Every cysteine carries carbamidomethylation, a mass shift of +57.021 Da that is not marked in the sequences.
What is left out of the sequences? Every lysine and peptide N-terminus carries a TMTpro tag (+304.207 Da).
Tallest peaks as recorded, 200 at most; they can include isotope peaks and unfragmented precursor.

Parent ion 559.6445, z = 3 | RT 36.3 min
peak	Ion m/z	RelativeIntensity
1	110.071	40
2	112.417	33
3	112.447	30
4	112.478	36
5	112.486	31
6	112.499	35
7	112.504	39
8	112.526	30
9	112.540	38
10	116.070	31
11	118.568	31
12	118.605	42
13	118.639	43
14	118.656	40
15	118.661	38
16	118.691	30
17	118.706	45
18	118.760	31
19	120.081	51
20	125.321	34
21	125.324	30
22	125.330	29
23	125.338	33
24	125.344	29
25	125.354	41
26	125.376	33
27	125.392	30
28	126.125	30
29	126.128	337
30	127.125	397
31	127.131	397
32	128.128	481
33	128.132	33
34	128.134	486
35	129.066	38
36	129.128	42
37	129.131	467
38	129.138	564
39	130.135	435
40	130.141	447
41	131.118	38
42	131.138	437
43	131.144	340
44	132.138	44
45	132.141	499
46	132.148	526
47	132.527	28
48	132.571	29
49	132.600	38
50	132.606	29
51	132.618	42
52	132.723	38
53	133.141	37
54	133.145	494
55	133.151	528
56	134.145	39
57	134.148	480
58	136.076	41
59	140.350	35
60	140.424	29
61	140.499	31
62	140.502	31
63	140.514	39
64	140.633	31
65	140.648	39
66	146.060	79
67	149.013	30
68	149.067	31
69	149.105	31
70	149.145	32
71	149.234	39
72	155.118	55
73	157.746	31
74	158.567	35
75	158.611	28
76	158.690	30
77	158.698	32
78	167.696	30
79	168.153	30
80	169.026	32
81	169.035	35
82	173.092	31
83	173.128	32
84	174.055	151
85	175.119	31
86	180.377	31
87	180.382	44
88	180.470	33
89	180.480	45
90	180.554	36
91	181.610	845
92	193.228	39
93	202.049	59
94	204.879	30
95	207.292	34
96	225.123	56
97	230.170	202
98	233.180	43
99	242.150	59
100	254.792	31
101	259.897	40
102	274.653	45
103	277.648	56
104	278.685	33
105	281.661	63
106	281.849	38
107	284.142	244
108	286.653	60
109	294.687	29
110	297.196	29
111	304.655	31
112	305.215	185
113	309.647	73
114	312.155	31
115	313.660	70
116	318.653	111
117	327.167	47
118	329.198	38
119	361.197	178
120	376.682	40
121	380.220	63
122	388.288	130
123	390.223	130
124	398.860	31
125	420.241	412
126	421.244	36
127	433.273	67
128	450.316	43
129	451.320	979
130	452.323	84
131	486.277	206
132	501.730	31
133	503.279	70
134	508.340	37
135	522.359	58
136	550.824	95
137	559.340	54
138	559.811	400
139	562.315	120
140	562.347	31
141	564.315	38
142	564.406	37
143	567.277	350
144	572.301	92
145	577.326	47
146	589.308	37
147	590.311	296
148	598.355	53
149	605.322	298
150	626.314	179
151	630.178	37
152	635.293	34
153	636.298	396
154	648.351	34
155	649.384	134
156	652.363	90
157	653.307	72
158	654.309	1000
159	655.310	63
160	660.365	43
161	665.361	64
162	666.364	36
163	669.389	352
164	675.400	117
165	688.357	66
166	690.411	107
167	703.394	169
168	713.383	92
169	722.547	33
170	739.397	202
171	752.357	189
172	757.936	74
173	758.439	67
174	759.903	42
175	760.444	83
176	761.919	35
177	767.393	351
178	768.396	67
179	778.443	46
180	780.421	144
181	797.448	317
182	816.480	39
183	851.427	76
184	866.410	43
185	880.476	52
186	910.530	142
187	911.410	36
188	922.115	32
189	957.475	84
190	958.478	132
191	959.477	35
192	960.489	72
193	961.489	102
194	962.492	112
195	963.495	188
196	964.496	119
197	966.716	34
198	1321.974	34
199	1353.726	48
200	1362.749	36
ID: DM(ox)SIIQW(diox)K
Reliability: 90%
Modifications: oxidation on M2 and dioxidation on W7 | Molecular formula: C62[13C]14H123N13[15N]4O22S | Theoretical neutral mass: 1675.9100 Da | Precursor mass error: +1.0 ppm | Bonds covered: 7 of 7 | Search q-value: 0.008 | From protein: Echinoderm microtubule-associated protein-like 4 (EML4, Q9HC35) | Residues: 856-863 | Taxon: Homo sapiens | Stretches of unproven order: none
Peak assignments: tag reporter (126.13); tag reporter (126.13); tag reporter (127.13); tag reporter (127.13); tag reporter (128.13); tag reporter (128.13); tag reporter (128.13); tag reporter (129.13); tag reporter (129.13); tag reporter (129.14); tag reporter (130.14); tag reporter (130.14); tag reporter (131.14); tag reporter (131.14); tag reporter (132.14); tag reporter (132.14); tag reporter (132.15); tag reporter (133.14); tag reporter (133.15); tag reporter (133.15); tag reporter (134.15); tag reporter (134.15); intact tag (305.22); b1 (420.24); b1 isotope (421.24); y1 (451.32); y1 isotope (452.32); b2-CH4SO (503.28); b2 (567.28); b3-CH4SO (590.31); a3 (626.31); b3-H2O (636.30); y2-NH3 (652.36); b3 (654.31); b3 isotope (655.31); y2 (669.39); b4-CH4SO (703.39); a4 (739.40); b4 (767.39); b4 isotope (768.40); y3-NH3 (780.42); y3 (797.45); b5-CH4SO (816.48); b5 (880.48); y4 (910.53)

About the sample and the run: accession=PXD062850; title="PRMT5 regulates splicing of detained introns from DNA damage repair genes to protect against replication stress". The sample was sourced from Homo sapiens. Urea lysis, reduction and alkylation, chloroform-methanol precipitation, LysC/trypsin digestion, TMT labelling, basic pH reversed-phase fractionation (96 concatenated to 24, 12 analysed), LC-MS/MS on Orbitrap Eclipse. Sample conditions: material: Merkel cell carcinoma cells. Protease: trypsin. Setup: Orbitrap Eclipse, HCD.